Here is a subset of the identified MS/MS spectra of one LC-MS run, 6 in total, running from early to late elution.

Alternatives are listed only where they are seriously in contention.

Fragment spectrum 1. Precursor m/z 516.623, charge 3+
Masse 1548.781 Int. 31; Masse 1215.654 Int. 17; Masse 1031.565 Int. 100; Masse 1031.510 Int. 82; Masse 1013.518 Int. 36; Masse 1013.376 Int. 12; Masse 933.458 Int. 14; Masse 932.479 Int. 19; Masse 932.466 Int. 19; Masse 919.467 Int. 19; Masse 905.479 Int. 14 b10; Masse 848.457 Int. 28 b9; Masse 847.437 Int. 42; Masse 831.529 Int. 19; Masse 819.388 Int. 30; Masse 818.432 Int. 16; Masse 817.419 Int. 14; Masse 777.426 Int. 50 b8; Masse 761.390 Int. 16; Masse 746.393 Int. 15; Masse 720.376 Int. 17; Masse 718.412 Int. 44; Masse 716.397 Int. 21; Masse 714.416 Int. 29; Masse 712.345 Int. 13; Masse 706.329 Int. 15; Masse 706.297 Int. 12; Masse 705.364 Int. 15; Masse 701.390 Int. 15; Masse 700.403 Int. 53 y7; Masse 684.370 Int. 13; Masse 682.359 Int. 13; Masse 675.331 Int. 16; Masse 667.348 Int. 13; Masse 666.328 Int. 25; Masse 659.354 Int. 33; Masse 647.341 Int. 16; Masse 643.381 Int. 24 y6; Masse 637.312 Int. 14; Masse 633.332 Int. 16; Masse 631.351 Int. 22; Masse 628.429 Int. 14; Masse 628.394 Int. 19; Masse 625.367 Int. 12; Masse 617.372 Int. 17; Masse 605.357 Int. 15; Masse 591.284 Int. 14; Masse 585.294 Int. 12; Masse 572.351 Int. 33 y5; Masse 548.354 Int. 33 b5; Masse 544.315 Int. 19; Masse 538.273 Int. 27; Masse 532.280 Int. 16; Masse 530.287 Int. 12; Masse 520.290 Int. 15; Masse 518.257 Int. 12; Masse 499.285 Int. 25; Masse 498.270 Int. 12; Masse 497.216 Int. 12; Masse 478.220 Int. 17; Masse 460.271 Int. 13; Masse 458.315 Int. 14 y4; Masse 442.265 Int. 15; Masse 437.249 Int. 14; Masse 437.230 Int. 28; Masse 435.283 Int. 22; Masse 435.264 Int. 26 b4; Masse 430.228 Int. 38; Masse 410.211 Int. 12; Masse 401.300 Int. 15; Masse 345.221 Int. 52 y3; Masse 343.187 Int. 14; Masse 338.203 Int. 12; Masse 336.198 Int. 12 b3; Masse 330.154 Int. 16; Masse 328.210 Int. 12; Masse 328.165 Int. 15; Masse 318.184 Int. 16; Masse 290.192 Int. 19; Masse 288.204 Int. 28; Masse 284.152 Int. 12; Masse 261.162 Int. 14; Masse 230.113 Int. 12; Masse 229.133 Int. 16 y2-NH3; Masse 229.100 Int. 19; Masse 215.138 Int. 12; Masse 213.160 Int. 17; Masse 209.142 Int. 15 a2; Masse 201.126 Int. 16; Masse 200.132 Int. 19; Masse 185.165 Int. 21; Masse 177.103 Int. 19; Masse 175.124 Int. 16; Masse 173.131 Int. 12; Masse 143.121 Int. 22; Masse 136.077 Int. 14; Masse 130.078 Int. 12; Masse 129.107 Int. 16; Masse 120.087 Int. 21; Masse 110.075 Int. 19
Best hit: HVVVIGDGAGANIVAR, 99%
Backbone bonds with an ion: 9 of 15 | Residues whose order the peaks leave open: H1-V3, G6-G8, V14-R16

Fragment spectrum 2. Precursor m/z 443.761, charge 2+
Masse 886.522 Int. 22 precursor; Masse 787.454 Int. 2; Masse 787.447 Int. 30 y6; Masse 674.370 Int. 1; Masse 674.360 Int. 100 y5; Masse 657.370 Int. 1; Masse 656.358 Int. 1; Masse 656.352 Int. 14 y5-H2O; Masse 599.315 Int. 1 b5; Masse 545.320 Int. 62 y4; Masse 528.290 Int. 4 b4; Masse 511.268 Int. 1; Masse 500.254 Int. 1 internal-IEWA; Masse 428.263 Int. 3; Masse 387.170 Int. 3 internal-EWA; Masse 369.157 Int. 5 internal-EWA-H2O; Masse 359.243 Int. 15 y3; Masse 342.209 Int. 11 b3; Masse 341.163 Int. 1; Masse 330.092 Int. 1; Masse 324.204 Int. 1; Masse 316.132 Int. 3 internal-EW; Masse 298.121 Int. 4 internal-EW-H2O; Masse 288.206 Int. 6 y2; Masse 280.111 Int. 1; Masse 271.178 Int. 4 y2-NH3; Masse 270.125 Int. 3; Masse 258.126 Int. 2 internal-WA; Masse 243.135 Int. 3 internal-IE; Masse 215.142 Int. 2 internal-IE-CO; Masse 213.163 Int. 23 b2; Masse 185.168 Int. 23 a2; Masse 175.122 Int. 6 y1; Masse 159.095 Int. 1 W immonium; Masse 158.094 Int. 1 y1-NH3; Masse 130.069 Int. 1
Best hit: VIEWALR, 99%
Backbone bonds with an ion: 6 of 6 | Residues whose order the peaks leave open: none

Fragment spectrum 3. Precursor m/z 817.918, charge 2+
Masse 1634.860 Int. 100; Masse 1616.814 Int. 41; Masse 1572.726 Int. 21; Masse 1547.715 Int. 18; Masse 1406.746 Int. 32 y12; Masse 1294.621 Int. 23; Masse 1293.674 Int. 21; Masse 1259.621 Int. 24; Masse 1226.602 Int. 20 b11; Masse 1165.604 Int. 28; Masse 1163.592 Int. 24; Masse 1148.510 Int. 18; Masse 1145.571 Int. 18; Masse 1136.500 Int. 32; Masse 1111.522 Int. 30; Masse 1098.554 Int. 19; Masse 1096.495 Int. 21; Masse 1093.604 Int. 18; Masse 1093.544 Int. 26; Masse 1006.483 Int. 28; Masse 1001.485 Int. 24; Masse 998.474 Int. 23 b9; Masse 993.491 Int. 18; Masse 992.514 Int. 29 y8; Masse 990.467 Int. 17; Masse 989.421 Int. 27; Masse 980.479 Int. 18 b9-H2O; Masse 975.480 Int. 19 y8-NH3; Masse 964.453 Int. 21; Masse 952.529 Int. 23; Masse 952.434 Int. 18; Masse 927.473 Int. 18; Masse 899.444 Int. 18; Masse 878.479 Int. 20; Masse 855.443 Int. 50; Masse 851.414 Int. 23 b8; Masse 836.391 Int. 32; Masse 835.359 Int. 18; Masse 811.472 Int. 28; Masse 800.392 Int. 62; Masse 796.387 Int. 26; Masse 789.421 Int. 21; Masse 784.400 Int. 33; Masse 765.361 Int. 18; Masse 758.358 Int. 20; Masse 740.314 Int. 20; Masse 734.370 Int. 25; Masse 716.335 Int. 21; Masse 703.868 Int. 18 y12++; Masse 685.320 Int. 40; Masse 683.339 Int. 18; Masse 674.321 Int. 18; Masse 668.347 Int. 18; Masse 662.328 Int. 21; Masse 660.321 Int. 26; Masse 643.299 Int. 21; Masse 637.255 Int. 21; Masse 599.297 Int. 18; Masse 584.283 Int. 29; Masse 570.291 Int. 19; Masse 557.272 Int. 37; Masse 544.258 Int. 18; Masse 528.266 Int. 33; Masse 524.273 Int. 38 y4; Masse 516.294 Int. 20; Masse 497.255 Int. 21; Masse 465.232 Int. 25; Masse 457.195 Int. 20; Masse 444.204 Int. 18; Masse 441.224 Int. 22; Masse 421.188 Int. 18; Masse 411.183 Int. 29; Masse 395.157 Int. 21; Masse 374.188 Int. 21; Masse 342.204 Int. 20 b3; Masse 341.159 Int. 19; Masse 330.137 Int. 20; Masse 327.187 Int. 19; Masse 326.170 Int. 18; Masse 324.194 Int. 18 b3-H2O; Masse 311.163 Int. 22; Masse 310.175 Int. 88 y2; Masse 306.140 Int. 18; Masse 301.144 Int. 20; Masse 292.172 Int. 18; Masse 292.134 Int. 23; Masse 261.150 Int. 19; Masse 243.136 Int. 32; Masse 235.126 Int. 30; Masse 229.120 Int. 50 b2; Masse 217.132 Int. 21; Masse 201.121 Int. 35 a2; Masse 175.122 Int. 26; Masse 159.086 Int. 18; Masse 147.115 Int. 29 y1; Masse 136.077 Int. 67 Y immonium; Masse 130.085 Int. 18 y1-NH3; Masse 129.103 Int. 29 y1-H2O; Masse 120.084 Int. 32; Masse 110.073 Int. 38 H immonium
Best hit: EVLEATHAFIDVYK, 90%
Backbone bonds with an ion: 9 of 13 | Residues whose order the peaks leave open: E1-V2, E4-T6, H7-A8

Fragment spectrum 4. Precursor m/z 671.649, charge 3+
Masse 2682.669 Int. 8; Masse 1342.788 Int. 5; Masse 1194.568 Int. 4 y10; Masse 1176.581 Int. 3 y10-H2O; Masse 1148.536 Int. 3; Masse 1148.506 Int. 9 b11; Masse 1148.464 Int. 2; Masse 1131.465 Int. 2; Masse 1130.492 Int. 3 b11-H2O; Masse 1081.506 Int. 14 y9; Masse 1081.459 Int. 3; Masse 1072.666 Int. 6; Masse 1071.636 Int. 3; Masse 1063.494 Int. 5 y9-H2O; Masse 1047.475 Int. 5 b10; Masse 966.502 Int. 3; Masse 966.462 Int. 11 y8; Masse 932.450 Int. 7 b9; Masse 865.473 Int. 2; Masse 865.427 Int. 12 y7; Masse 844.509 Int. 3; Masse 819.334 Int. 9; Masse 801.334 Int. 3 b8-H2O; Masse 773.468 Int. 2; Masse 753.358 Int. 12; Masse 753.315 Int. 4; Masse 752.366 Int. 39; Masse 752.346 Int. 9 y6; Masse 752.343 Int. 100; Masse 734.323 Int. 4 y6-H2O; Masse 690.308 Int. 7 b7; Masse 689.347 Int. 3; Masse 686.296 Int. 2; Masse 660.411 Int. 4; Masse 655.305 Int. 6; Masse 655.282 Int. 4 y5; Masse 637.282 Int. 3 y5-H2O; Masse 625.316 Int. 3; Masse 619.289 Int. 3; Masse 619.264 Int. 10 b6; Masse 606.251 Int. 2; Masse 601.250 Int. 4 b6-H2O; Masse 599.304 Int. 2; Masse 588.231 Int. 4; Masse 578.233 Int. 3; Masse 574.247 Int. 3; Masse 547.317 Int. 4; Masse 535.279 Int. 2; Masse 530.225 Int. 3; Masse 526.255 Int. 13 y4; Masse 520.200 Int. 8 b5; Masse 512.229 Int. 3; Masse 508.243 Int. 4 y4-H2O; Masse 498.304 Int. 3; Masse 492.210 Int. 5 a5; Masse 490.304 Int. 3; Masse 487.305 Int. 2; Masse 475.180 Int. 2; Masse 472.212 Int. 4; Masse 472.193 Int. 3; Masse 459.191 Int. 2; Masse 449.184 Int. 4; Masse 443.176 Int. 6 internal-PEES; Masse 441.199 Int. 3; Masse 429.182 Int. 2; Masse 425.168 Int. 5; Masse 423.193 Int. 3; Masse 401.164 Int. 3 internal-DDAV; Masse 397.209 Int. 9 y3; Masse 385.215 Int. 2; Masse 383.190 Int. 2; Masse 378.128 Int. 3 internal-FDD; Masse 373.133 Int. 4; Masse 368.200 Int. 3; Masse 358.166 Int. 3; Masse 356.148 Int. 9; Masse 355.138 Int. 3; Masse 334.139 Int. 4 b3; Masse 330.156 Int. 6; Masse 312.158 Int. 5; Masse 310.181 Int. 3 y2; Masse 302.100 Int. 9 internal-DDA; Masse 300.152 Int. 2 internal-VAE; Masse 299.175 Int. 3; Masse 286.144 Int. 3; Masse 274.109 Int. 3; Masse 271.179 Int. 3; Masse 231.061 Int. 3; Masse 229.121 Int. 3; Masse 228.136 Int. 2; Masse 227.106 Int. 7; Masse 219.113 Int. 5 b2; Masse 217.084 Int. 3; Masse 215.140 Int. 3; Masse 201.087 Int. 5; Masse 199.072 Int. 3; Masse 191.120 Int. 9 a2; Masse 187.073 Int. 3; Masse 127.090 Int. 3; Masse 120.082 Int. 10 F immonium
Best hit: AFDDAVAELDTLPEESYK, 99%
Backbone bonds with an ion: 14 of 17 | Residues whose order the peaks leave open: A1-F2, D4-A5, Y17-K18

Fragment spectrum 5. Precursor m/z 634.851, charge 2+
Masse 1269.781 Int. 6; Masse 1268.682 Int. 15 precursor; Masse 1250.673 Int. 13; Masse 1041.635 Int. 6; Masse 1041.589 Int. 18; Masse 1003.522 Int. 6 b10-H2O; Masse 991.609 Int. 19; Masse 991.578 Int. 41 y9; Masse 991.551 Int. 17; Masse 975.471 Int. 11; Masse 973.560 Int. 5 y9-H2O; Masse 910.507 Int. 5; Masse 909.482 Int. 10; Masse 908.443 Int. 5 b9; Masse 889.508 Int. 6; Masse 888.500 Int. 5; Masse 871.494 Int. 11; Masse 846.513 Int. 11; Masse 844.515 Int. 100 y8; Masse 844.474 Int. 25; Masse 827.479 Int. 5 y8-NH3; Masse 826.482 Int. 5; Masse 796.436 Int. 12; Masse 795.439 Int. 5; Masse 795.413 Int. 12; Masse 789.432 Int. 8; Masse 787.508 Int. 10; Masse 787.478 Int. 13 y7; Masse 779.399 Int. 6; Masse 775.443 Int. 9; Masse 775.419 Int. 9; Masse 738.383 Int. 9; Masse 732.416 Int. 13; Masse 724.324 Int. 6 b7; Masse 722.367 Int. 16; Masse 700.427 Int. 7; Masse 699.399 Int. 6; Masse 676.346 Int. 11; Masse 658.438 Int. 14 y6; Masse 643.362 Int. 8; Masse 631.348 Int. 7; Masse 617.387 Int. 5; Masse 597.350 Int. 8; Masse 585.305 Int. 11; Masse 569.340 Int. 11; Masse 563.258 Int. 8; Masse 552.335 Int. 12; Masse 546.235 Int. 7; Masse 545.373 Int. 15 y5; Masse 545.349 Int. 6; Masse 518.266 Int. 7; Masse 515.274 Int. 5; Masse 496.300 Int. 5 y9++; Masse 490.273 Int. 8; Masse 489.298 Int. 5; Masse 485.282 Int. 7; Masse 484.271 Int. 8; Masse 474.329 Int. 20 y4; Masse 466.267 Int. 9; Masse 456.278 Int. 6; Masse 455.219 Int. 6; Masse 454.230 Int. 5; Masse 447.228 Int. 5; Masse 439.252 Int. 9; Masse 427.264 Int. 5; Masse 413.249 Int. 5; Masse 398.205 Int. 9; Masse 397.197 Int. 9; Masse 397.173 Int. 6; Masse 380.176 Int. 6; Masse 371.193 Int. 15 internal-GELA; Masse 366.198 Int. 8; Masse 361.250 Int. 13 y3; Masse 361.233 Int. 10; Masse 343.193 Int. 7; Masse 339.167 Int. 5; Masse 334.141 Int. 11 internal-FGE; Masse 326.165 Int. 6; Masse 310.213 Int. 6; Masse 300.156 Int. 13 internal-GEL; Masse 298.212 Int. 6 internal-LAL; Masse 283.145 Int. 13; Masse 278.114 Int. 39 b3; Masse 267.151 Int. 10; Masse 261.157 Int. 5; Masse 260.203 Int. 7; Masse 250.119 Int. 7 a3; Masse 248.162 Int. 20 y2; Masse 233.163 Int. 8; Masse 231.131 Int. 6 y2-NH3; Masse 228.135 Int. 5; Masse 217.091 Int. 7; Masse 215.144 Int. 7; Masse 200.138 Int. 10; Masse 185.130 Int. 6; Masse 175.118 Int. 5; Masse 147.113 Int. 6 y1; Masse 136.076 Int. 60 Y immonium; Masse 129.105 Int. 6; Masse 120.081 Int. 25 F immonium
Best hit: GGYFGELALLTK, 90%
Backbone bonds with an ion: 9 of 11 | Residues whose order the peaks leave open: G1-Y3

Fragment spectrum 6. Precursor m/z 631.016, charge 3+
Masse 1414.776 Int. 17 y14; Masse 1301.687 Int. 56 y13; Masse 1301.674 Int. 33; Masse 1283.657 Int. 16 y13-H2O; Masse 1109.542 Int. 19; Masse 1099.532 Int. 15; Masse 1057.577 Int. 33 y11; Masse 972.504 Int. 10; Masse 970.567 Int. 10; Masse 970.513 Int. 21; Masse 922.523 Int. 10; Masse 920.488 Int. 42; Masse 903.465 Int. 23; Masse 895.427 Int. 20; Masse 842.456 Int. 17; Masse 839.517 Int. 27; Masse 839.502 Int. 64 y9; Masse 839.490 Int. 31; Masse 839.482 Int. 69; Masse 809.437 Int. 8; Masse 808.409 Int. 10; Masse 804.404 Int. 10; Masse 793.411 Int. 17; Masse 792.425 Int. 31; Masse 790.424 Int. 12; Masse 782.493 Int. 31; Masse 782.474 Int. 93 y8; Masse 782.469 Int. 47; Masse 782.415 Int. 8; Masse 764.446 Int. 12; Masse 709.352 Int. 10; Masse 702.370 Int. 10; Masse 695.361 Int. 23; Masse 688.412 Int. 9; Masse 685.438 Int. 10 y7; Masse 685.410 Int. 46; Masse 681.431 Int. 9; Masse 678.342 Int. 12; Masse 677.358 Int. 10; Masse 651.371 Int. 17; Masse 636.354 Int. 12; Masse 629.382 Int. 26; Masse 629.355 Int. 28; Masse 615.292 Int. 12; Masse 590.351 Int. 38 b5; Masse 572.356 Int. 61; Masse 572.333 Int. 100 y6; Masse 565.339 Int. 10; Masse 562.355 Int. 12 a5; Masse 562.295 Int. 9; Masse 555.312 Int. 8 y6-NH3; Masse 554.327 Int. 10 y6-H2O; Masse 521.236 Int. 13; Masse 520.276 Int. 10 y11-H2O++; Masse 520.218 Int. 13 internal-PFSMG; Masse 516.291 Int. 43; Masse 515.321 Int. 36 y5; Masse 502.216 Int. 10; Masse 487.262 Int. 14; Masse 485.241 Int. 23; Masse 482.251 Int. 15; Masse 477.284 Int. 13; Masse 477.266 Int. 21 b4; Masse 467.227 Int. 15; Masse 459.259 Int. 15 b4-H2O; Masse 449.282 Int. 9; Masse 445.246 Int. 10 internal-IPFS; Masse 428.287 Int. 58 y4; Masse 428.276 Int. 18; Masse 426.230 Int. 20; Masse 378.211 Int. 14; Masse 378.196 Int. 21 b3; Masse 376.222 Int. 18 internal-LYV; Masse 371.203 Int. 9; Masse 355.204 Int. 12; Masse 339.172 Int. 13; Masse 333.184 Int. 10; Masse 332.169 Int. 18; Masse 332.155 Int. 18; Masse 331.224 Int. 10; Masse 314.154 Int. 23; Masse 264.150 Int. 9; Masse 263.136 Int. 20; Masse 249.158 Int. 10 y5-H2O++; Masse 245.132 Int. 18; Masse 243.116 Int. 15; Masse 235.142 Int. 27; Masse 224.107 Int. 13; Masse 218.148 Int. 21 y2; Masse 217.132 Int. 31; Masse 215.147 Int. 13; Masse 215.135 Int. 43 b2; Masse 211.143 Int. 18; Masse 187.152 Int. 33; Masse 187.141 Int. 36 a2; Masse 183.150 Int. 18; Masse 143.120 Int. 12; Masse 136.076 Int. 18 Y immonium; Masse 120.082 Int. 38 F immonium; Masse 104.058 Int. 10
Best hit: TLYVIPFSMGPIGSPLAK, 99%
Backbone bonds with an ion: 12 of 17 | Residues whose order the peaks leave open: T1-L2, P6-F7, S8-M9, P15-L16, A17-K18

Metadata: Source species: Taenia hydatigena. The enzyme used for digestion was trypsin. The instrument was TripleTOF 5600.